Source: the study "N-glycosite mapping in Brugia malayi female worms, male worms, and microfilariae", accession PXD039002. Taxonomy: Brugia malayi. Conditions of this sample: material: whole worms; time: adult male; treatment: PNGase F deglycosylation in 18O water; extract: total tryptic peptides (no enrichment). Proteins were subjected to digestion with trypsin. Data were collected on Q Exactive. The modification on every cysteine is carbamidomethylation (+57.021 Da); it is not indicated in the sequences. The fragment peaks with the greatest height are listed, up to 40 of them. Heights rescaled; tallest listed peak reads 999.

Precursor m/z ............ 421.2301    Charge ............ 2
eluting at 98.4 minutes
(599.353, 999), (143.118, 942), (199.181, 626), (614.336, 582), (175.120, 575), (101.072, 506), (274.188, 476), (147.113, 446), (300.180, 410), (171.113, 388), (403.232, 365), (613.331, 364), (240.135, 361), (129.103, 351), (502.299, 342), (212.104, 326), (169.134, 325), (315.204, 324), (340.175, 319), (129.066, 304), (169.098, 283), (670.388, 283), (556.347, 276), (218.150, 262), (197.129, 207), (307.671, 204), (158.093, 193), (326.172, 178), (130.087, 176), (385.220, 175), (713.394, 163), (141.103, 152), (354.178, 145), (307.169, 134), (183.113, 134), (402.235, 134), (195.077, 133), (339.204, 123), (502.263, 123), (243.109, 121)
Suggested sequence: GANPVEVR (almost certain)
Modified residues: none; Monoisotopic mass: 840.4454 Da; Share of listed intensity explained: 37%; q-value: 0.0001; Precursor neutral mass: 840.446 Da; Residues whose order the peaks leave open: G1-A2
Assignments:
y(5) 599.35
y(1) 175.12
a(2) 101.07
y(2) 274.19
y(5) 2+ 300.18
y(3) 403.23
y(4) 502.30
b(2) 129.07
y(1)-NH3 158.09
internal PVE 326.17
y(3)-H2O 385.22
y(6) 713.39
b(3) 243.11